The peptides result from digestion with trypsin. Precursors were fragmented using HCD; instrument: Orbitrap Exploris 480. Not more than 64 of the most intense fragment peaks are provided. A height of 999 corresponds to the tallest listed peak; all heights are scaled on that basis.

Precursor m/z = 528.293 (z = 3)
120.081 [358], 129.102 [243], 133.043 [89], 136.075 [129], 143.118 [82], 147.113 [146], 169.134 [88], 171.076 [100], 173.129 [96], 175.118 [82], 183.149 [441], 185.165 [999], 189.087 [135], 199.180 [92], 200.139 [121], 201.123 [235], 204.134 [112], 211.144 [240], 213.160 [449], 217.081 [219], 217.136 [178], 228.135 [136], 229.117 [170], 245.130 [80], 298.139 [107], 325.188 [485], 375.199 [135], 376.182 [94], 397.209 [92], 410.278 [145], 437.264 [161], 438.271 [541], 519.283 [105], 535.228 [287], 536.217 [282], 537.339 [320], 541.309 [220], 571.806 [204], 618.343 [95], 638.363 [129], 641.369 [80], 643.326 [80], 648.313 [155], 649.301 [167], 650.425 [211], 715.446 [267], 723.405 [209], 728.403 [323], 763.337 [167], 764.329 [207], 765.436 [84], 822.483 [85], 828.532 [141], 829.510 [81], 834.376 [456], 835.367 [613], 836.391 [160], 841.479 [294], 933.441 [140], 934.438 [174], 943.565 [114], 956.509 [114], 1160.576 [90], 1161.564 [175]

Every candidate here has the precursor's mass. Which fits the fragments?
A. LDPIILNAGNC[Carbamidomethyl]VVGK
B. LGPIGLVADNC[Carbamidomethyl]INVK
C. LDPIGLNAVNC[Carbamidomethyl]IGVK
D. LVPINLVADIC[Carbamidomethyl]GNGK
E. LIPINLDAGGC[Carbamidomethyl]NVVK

Pick D, LVPINLVADIC[Carbamidomethyl]GNGK.

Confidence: 99%
Peak annotations: y1 (147.113), y2 (204.134), y4 (375.199), y5 (535.228), y6 (648.313), y7 (763.337), y8 (834.376), y9 (933.441), y11 (1160.576), b2 (213.160), b5 (537.339), b6 (650.425), y1-H2O (129.102), a2 (185.165), internal-PIN (325.188), internal-PINL (438.271), imm C(cam) (133.043)